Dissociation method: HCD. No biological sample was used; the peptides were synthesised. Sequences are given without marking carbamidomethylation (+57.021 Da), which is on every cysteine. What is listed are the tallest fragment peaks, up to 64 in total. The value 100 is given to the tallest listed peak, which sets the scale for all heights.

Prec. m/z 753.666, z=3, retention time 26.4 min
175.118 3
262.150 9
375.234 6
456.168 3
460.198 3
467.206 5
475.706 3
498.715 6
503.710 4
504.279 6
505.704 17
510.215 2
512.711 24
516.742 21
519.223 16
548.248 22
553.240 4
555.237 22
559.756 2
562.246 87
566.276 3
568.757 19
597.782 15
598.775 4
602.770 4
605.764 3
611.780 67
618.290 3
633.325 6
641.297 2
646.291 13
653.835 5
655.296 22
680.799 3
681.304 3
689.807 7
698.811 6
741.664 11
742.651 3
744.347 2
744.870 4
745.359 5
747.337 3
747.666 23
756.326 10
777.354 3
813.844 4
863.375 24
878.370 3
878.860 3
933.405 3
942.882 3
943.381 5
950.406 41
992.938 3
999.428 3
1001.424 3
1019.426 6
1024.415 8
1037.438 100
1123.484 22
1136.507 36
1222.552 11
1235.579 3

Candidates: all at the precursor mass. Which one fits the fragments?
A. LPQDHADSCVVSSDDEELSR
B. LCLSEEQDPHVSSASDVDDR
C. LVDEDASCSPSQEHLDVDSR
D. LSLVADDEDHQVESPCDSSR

A - LPQDHADSCVVSSDDEELSR. Count of matched b and y ions: 27 for A, 3 for B, 3 for C and 4 for D.

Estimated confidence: 0.99
Interpreted peaks: y9 at 1037.44; b10++ at 562.25; b11++ at 611.78; y8 at 950.41; y10 at 1136.51; y7 at 863.38; b9++ at 512.71; precursor-H2O+++ at 747.67; b12++ at 655.30; b10 at 1123.48; y10++ at 568.76; y9++ at 519.22; b12-H2O++ at 646.29; b11 at 1222.55; b14++ at 756.33; y2 at 262.15; b9 at 1024.42; b13-H2O++ at 689.81; y5 at 633.33; b13++ at 698.81; y4 at 504.28; y9-H2O at 1019.43; y3 at 375.23; b17++ isotope at 943.38; b11-H2O++ at 602.77; b10-H2O++ at 553.24; b9-H2O++ at 503.71; b15++ at 813.84; y11++ at 618.29; y8++ at 475.71; b7 at 777.35; y11 at 1235.58; b17++ at 942.88; b18++ at 999.43; y1 at 175.12; y10-H2O++ at 559.76; y9-H2O++ at 510.22